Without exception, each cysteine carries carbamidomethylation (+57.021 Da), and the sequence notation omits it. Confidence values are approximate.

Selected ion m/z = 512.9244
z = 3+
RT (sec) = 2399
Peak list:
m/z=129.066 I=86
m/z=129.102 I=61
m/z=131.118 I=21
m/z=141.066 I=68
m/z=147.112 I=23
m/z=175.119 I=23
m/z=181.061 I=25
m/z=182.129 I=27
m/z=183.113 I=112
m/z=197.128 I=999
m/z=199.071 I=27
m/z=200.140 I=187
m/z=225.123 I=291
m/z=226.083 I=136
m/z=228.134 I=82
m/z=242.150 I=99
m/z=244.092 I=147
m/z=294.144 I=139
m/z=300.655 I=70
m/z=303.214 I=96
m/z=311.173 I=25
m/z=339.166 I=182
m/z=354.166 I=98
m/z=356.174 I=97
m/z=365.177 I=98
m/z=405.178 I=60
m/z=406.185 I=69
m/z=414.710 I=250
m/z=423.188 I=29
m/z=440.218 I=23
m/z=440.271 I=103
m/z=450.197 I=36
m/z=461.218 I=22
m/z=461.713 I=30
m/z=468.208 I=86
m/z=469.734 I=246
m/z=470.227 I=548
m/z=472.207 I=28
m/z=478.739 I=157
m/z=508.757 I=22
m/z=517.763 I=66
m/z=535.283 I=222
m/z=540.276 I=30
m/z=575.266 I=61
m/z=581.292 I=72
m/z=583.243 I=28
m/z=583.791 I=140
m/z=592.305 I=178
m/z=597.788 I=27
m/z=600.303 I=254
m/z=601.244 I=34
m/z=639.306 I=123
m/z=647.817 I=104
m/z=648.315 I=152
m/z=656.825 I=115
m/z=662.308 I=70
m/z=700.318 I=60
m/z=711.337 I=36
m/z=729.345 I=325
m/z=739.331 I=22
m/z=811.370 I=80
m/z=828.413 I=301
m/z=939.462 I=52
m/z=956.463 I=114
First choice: [Gln->pyro-Glu]-QLENLQVECHRK
Match confidence: high
PTMs: cyclisation to pyroglutamate on the N-terminus | Molecular formula: C64H105N21O21S | Species: Homo sapiens | Observed mass: 1535.751 Da | Order not fixed by the main ion series: Q1-L2
Labelled peaks:
147.112: y1
303.214: y2
440.271: y3
600.303: y4
300.655: y4++
729.345: y5
365.177: y5++
828.413: y6
414.710: y6++
478.739: y7++
535.283: y8++
592.305: y9++
656.825: y10++
225.123: b2
354.166: b3
468.208: b4
581.292: b5
129.102: y1-H2O
711.337: y5-H2O
356.174: y5-H2O++
469.734: y7-H2O++
470.227: y7-NH3++
583.791: y9-NH3++
647.817: y10-H2O++
648.315: y10-NH3++
450.197: b4-H2O
197.128: a2
200.140: int(NL-CO)
226.083: int(EN-H2O)
228.134: int(NL)
242.150: int(LQ)
244.092: int(EN)
583.243: int(ECHR)

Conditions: Derived from Homo sapiens. The study asks how ALS-linked KIF5A mutations causing exon 27 skipping alter the motor protein's function and interactions. V5-tagged wild-type KIF5A or the ALS mutant lacking exon 27 was expressed in a neuroblastoma cell line, immunoprecipitated, and its interacting proteins were identified by LC-MS/MS. Conditions of this sample: strain: SK-N-AS; material: cell lysate; genotype: V5-KIF5A wild type; treatment: anti-V5 immunoprecipitation; time: 24 h after transfection; extract: V5 immunoprecipitate eluate; method: nanoLC C18, positive mode, DDA, Q Exactive. Digestion: trypsin.